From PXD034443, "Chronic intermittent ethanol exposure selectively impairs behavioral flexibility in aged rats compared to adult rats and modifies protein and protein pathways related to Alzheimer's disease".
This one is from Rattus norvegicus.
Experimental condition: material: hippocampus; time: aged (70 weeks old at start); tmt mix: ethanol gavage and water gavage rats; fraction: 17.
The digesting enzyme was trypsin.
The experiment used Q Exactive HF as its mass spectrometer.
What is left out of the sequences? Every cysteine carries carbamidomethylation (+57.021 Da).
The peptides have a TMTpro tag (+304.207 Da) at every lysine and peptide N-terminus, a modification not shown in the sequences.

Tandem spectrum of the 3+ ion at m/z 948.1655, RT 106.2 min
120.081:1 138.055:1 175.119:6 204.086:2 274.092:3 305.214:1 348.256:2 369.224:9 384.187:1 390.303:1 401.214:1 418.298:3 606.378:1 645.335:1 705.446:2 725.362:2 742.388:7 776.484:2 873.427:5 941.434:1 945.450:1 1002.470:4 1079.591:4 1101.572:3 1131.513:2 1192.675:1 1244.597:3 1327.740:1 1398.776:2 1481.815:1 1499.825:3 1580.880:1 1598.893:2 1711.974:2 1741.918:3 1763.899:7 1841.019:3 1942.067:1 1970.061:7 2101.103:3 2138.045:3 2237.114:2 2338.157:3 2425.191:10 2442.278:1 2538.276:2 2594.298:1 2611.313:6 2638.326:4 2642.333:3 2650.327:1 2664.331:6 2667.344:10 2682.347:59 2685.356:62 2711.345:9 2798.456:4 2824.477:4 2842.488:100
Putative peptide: LSTVASTDILATVLEEMPPFPER with a sodium ion in place of a proton (+21.982 Da); the site is not settled - highly likely
From protein: AP-2 complex subunit alpha-2 (Ap2a2, P18484) | Protein's organism: Rattus norvegicus
Peaks accounted for:
* 120.081 = immonium F
* 175.119 = y1
* 305.214 = tag ion
* 384.187 = y3-NH3
* 390.303 = a1
* 401.214 = y3
* 418.298 = b1
* 606.378 = b3
* 645.335 = y5
* 705.446 = b4
* 725.362 = y6-NH3
* 742.388 = y6
* 776.484 = b5
* 873.427 = y7
* 1002.470 = y8
* 1101.572 = b8
* 1131.513 = y9
* 1244.597 = y10
* 1327.740 = b10
* 1398.776 = b11
* 1481.815 = b12-H2O
* 1499.825 = b12
* 1580.880 = b13-H2O
* 1598.893 = b13
* 1711.974 = b14
* 1741.918 = y15
* 1841.019 = b15
* 1942.067 = a16
* 1970.061 = b16
* 2101.103 = b17
* 2138.045 = y19
* 2237.114 = y20
* 2338.157 = y21
* 2425.191 = y22
* 2442.278 = b20
* 2842.488 = parent